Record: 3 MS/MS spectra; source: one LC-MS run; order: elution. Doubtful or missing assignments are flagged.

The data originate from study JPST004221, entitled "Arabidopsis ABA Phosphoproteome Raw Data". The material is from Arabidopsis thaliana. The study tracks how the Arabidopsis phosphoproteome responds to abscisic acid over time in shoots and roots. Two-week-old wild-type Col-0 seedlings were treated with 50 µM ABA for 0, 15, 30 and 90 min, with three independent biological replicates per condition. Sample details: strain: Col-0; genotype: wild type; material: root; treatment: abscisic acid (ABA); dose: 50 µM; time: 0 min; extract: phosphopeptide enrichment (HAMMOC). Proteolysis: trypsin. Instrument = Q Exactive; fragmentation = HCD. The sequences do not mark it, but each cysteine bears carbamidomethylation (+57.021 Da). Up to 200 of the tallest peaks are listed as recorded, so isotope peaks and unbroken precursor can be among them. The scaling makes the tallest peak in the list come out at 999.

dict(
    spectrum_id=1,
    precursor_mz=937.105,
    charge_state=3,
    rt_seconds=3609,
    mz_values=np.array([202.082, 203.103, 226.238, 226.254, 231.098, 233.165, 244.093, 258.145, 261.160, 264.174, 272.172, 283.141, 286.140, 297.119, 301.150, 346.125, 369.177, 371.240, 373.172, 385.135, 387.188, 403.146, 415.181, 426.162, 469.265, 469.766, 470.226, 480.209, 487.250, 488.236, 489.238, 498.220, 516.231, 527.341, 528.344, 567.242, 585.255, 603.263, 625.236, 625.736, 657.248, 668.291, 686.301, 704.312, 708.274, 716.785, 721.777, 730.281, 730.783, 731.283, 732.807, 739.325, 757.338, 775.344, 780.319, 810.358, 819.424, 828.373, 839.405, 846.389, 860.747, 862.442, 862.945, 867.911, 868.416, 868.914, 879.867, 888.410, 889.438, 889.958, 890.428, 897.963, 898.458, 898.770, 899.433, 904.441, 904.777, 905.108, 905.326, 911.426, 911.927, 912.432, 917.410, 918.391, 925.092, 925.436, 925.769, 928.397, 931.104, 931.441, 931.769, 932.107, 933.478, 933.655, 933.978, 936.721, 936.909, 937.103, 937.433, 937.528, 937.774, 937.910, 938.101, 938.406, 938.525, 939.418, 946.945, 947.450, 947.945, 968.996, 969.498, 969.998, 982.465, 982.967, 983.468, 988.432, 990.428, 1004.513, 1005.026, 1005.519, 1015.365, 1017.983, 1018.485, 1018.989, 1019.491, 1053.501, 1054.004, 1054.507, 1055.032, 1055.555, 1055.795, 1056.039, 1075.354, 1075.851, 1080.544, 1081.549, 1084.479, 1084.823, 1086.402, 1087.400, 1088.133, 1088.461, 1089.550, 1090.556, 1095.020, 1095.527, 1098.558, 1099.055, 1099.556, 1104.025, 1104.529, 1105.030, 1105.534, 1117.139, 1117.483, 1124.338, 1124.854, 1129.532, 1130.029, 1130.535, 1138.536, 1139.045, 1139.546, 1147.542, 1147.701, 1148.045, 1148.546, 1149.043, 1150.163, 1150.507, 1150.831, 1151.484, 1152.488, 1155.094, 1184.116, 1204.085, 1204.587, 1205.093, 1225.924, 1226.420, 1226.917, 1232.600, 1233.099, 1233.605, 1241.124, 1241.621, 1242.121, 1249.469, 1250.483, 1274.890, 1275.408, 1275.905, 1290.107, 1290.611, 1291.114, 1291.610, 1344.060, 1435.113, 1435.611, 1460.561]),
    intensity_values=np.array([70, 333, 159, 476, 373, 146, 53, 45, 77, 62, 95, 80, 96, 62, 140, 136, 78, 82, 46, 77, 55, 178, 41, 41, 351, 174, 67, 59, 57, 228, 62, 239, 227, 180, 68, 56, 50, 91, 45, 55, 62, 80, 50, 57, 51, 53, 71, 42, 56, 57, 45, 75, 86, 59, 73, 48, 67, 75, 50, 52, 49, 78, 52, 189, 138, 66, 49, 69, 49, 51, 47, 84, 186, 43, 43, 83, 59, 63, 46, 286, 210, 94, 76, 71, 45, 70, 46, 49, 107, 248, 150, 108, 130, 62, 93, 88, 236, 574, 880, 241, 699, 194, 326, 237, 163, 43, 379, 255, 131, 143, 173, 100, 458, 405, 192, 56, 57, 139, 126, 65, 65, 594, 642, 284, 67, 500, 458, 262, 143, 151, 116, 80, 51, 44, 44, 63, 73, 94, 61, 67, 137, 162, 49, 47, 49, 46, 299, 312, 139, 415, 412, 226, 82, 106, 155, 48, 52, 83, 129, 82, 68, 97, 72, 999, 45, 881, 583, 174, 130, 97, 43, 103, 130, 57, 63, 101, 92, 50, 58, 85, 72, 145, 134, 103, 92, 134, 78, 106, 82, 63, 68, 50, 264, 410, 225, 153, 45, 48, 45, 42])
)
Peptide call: TEDGLSTAAAASGSTAVQSS(+79.97)PPTDRPVR
Probability: 0.65
Lower-ranked matches: TEDGLSTAAAASGSTAVQS(+79.97)SPPTDRPVR, probability 0.20; TEDGLSTAAAASGS(+79.97)TAVQSSPPTDRPVR, probability 0.05
Peak assignments for the first candidate:
- 203.103: a2
- 231.098: b2
- 258.145: internal-GLS
- 264.174: y4(2+)
- 286.140: internal-DGL
- 301.150: internal-AAAS
- 346.125: b3
- 371.240: y3
- 373.172: internal-DGLS
- 385.135: b4-18
- 403.146: b4
- 415.181: internal-EDGL
- 469.265: y8(2+)
- 469.766: y8(2+) iso1
- 488.236: a5
- 489.238: a5 iso1
- 498.220: b5-18
- 516.231: b5
- 527.341: y4
- 528.344: y4 iso1
- 585.255: b6-18
- 603.263: b6
- 686.301: b7-18
- 704.312: b7
- 757.338: b8-18
- 775.344: b8
- 828.373: b9-18
- 839.405: y15(2+)
- 846.389: b9
- 862.442: y17-98(2+)
- 862.945: y17-98(2+) iso1
- 867.911: y16(2+)
- 868.416: y16(2+) iso1
- 868.914: y16(2+) iso2
- 897.963: y18-98(2+)
- 904.441: parent-98(3+)
- 904.777: parent-98(3+) iso1
- 905.108: parent-98(3+) iso2
- 911.426: y17(2+)
- 911.927: y17(2+) iso1
- 912.432: y17(2+) iso2
- 931.104: parent-18(3+)
- 931.441: parent-18(3+) iso1
- 931.769: parent-18(3+) iso2
- 932.107: parent-18(3+) iso3
- 933.478: y19-98(2+)
- 933.978: y19-98(2+) iso1
- 937.103: parent(3+)
- 937.433: parent(3+) iso1
- 937.774: parent(3+) iso2
- 938.101: parent(3+) iso3
- 946.945: y18(2+)
- 947.450: y18(2+) iso1
- 947.945: y18(2+) iso2
- 968.996: y20-98(2+)
- 969.498: y20-98(2+) iso1
- 969.998: y20-98(2+) iso2
- 982.465: y19(2+)
- 982.967: y19(2+) iso1
- 983.468: y19(2+) iso2
- 1004.513: y21-98(2+)
- 1017.983: y20(2+)
- 1018.485: y20(2+) iso1
- 1018.989: y20(2+) iso2
- 1019.491: y20(2+) iso3
- 1053.501: y21(2+)
- 1054.004: y21(2+) iso1
- 1054.507: y21(2+) iso2
- 1055.032: y22-98(2+)
- 1095.020: y22-18(2+)
- 1095.527: y22-18(2+) iso1
- 1098.558: y23-98(2+)
- 1099.055: y23-98(2+) iso1
- 1099.556: y23-98(2+) iso2
- 1104.025: y22(2+)
- 1104.529: y22(2+) iso1
- 1105.030: y22(2+) iso2
- 1105.534: y22(2+) iso3
- 1138.536: y23-18(2+)
- 1139.045: y23-18(2+) iso1
- 1139.546: y23-18(2+) iso2
- 1147.542: y23(2+)
- 1148.045: y23(2+) iso1
- 1148.546: y23(2+) iso2
- 1149.043: y23(2+) iso3
- 1155.094: y24-98(2+)
- 1204.085: y24(2+)
- 1204.587: y24(2+) iso1
- 1205.093: y24(2+) iso2
- 1232.600: y25(2+)
- 1233.099: y25(2+) iso1
- 1233.605: y25(2+) iso2
- 1241.124: y26-98(2+)
- 1241.621: y26-98(2+) iso1
- 1242.121: y26-98(2+) iso2
- 1290.107: y26(2+)
- 1290.611: y26(2+) iso1
- 1291.114: y26(2+) iso2
- 1291.610: y26(2+) iso3

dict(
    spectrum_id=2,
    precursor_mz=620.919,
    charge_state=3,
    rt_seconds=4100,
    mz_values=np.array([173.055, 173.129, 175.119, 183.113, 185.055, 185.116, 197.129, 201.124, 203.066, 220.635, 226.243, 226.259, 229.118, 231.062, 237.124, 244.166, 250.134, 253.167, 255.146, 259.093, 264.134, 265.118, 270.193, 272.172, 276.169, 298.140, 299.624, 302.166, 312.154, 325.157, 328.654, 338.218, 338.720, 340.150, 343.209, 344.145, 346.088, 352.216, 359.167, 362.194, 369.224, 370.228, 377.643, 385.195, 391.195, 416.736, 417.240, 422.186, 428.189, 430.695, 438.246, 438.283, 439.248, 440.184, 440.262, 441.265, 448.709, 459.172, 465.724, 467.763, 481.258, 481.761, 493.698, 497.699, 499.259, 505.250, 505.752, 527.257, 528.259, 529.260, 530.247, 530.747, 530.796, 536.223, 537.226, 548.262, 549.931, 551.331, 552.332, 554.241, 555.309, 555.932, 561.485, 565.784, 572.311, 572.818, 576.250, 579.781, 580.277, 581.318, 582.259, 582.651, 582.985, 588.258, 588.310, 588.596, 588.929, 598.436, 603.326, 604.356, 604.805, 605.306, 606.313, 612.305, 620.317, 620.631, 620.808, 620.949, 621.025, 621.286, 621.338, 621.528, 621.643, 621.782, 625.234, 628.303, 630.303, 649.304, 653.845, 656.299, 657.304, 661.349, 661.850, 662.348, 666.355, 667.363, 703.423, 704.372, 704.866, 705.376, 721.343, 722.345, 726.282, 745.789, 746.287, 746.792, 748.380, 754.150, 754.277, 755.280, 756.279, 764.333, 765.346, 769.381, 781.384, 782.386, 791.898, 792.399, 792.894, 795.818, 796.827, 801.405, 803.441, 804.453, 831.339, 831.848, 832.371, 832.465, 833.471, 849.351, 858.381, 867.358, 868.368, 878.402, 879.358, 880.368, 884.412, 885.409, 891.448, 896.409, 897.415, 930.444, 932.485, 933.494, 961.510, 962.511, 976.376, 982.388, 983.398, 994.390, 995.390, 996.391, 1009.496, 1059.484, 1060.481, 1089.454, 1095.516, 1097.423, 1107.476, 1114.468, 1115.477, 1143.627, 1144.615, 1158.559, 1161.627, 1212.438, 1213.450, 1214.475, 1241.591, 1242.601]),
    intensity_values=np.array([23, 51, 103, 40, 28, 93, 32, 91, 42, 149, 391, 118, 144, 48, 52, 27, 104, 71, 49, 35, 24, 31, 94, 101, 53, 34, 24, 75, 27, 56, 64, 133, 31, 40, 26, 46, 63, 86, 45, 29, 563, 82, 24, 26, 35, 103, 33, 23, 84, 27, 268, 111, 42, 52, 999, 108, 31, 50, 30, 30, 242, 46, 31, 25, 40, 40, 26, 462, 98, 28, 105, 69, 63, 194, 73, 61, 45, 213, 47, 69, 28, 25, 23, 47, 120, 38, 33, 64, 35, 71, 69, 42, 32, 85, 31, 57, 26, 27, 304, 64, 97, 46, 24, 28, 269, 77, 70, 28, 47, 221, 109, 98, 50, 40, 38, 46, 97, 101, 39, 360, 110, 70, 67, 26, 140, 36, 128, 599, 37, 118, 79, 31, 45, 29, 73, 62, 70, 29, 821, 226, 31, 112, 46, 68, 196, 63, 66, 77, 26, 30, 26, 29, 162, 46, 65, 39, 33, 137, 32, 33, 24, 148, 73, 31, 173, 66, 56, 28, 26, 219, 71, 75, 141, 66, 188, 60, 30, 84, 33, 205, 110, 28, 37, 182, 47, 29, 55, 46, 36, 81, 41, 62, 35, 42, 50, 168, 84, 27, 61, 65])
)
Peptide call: RSDS(+79.97)VELDDDLS(+79.97)PPR
Probability: 0.95
Lower-ranked matches: RS(+79.97)DSVELDDDLS(+79.97)PPR, probability 0.05
PTMs: phosphorylation on S4 and phosphorylation on S12 | Theoretical neutral mass: 1859.7340 Da | Backbone bonds with an ion: 11 of 14 | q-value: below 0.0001
Peak assignments for the first candidate:
- 175.119: y1
- 185.055: internal-SD-18
- 185.116: y3(2+)
- 201.124: internal-VE-28
- 203.066: internal-SD
- 229.118: internal-VE
- 231.062: internal-DD
- 255.146: y2-17
- 264.134: b5-98(2+)
- 272.172: y2
- 276.169: y5-98(2+)
- 325.157: y5(2+)
- 328.654: b6-98(2+)
- 344.145: internal-LDD
- 346.088: internal-DDD
- 359.167: b3
- 369.224: y3
- 370.228: y3 iso1
- 377.643: b6(2+)
- 385.195: b7-98(2+)
- 391.195: y7-98(2+)
- 428.189: b4-98
- 438.246: y4-98
- 439.248: y4-98 iso1
- 440.184: y7(2+)
- 448.709: y8-98(2+)
- 459.172: internal-LDDD
- 497.699: y8(2+)
- 505.250: y9-98(2+)
- 505.752: y9-98(2+) iso1
- 527.257: b5-98
- 528.259: b5-98 iso1
- 529.260: b5-98 iso2
- 536.223: y4
- 537.226: y4 iso1
- 551.331: y5-98
- 552.332: y5-98 iso1
- 554.241: y9(2+)
- 588.258: parent-98(3+)
- 588.596: parent-98(3+) iso1
- 588.929: parent-98(3+) iso2
- 625.234: b5
- 649.304: y5
- 656.299: b6-98
- 657.304: b6-98 iso1
- 666.355: y6-98
- 667.363: y6-98 iso1
- 726.282: a6
- 754.277: b6
- 755.280: b6 iso1
- 756.279: b6 iso2
- 764.333: y6
- 769.381: b7-98
- 781.384: y7-98
- 782.386: y7-98 iso1
- 849.351: b7-18
- 867.358: b7
- 868.368: b7 iso1
- 879.358: y7
- 880.368: y7 iso1
- 884.412: b8-98
- 885.409: b8-98 iso1
- 896.409: y8-98
- 897.415: y8-98 iso1
- 976.376: y8-18
- 982.388: b8
- 983.398: b8 iso1
- 994.390: y8
- 995.390: y8 iso1
- 996.391: y8 iso2
- 1009.496: y9-98
- 1089.454: y9-18
- 1097.423: b9
- 1107.476: y9
- 1114.468: b10-98
- 1115.477: b10-98 iso1
- 1212.438: b10
- 1213.450: b10 iso1

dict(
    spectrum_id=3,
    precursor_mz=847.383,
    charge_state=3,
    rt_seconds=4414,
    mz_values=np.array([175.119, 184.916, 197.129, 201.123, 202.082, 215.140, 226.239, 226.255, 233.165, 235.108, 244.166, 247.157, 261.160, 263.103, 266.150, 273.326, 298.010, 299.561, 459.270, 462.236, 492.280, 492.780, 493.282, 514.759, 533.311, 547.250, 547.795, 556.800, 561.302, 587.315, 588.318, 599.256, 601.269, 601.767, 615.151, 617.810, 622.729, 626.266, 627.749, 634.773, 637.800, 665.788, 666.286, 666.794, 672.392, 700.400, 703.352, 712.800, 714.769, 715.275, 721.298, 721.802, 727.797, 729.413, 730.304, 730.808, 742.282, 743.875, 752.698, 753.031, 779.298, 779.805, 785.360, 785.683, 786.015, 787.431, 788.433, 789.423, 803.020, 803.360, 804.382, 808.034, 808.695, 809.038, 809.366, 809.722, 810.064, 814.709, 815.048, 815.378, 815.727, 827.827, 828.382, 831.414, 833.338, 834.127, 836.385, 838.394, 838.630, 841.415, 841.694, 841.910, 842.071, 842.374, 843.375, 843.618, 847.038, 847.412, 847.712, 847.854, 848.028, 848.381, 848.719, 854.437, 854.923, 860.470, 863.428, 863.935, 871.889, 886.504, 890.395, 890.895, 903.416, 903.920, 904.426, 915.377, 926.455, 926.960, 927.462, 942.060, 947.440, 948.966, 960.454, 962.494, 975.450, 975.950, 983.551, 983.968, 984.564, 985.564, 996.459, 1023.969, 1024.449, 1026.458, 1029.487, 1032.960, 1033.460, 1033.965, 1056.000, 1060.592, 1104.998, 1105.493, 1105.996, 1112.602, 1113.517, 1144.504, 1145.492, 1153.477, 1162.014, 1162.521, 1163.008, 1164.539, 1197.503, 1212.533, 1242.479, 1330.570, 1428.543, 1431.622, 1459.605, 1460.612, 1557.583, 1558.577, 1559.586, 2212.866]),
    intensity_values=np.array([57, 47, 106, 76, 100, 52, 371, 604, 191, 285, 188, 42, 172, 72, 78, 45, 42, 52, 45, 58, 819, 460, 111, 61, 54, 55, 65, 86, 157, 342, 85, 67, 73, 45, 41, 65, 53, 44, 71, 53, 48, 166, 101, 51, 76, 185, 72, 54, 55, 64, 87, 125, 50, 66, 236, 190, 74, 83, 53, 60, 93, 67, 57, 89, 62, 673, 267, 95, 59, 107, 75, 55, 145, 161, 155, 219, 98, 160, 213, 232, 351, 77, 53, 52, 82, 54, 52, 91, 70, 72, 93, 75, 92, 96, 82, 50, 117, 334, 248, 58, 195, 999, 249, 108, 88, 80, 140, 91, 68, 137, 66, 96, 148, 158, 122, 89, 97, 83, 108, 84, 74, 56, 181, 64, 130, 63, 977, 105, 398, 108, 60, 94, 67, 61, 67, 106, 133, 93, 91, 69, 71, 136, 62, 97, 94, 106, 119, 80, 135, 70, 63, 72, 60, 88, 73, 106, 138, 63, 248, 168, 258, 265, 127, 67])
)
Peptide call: DFGNLRQES(+79.97)DGEEPVSLSQQPK
Probability: 0.99
PTMs: phosphorylation on S9 | Theoretical neutral mass: 2539.1228 Da | Backbone bonds with an ion: 14 of 21 | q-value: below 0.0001
Peak assignments:
- 197.129: internal-PV
- 201.123: internal-SL
- 235.108: a2
- 244.166: y2
- 263.103: b2
- 492.280: y9(2+)
- 492.780: y9(2+) iso1
- 493.282: y9(2+) iso2
- 547.250: b5
- 547.795: y10-18(2+)
- 556.800: y10(2+)
- 587.315: y5
- 588.318: y5 iso1
- 601.269: b11-98(2+)
- 601.767: b11-98(2+) iso1
- 665.788: b12-98(2+)
- 666.286: b12-98(2+) iso1
- 700.400: y6
- 703.352: b6
- 714.769: b12(2+)
- 715.275: b12(2+) iso1
- 730.304: b13-98(2+)
- 730.808: b13-98(2+) iso1
- 779.298: b13(2+)
- 779.805: b13(2+) iso1
- 787.431: y7
- 788.433: y7 iso1
- 809.038: y21(3+)
- 809.366: y21(3+) iso1
- 827.827: b14(2+)
- 831.414: b7
- 871.889: b16-98(2+)
- 886.504: y8
- 960.454: b8
- 983.551: y9
- 1112.602: y10
- 1144.504: b10-98
- 1242.479: b10
- 1330.570: b12-98
- 1428.543: b12
- 1459.605: b13-98
- 1460.612: b13-98 iso1
- 1557.583: b13
- 1558.577: b13 iso1
- 1559.586: b13 iso2